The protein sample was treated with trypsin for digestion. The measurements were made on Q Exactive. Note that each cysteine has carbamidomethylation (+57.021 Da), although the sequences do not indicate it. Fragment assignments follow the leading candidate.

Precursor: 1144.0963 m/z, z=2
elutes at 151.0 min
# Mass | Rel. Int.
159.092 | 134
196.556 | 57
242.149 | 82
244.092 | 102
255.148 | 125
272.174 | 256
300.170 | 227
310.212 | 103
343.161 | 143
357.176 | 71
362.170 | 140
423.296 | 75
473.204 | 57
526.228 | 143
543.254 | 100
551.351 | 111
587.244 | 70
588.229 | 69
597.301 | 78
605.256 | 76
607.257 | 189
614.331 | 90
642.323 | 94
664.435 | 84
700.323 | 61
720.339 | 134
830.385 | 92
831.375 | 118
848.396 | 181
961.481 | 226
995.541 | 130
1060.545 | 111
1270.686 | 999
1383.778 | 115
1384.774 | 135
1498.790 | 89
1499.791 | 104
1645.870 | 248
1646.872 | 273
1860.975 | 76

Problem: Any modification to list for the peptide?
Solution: No, none.

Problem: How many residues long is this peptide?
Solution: It has 19 residues.

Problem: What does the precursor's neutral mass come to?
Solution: Mass (neutral) 2286.178 Da, computed as (m/z − 1.00728) × 2.

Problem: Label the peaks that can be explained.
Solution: 1270.686 [y11], 1646.872 [y14+i], 272.174 [a2], 1645.870 [y14], 300.170 [b2], 961.481 [y8], 607.257 [y5], 848.396 [y7], 343.161 [internal-QDV], 526.228 [b4-NH3], 362.170 [internal-DVF], 1384.774 [y12+i], 159.092 [imm(W)], 720.339 [y6], 831.375 [y7-NH3], 1383.778 [y12], 551.351 [internal-PLVIQ], 1060.545 [y9], 1499.791 [y13+i], 310.212 [internal-PLV], 244.092 [internal-QD], 543.254 [b4], 642.323 [b5], 830.385 [y7-H2O], 614.331 [a5], 1498.790 [y13], 664.435 [internal-PLVIQL], 242.149 [internal-LQ], 423.296 [internal-IPLV], 357.176 [internal-LQD]

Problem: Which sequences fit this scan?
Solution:
  WLQDVFDIPLVIQLTDDEK [very strong]

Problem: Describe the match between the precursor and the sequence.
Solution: The calculated m/z is 1144.0965, so the error is -0.1 ppm.

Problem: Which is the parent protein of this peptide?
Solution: Tryptophan--tRNA ligase, cytoplasmic (WARS1, A0A671TUY3), residues 188 to 206.

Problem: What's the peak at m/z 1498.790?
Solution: The signal at m/z 1498.790 is annotated y13: the last 13 residues (DIPLVIQLTDDEK), charge 1+.

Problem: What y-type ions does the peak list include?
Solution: y5, y6, y7, y8, y9, y11, y12, y13 and y14.